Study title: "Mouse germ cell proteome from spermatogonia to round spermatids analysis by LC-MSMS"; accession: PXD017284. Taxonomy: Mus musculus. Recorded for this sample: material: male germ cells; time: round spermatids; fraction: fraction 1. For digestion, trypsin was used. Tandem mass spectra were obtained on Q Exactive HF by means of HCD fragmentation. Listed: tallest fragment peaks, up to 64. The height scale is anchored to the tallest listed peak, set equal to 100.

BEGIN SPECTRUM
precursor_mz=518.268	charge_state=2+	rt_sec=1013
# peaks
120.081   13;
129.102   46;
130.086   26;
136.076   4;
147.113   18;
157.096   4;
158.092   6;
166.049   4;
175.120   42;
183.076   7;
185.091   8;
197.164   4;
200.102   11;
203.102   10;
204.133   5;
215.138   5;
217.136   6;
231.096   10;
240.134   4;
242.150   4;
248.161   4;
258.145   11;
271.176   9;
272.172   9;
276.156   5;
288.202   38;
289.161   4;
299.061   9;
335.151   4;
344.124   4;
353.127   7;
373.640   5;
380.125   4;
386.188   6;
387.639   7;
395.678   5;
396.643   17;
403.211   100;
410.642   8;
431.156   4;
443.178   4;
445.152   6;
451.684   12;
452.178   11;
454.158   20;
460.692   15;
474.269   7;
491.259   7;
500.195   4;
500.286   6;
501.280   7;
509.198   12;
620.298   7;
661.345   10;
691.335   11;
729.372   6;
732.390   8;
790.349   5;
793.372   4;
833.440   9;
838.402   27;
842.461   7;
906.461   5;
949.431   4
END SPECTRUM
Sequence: TTTAADNLTK (highly likely, 90%)
Chemical formula: C42H74N12O18 | Calculated monoisotopic mass: 1034.5244 Da | Intensity explained: 20% | Bond coverage: 5 of 9 | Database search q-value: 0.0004 | Species: Mus musculus | Precursor neutral mass: 1034.521 Da | Stretches of unproven order: A5-L8
Assigned peaks: 129.102 y1-18, 130.086 y1-17, 147.113 y1, 185.091 b2-18, 203.102 b2, 248.161 y2, 276.156 a3, 661.345 y6, 732.390 y7, 833.440 y8
Looks chimeric with: AQFAESTQR/2 at m/z 519.25, with 175.120 y1, 200.102 b2, 491.259 y4, 620.298 y5, 691.335 y6, 838.402 y7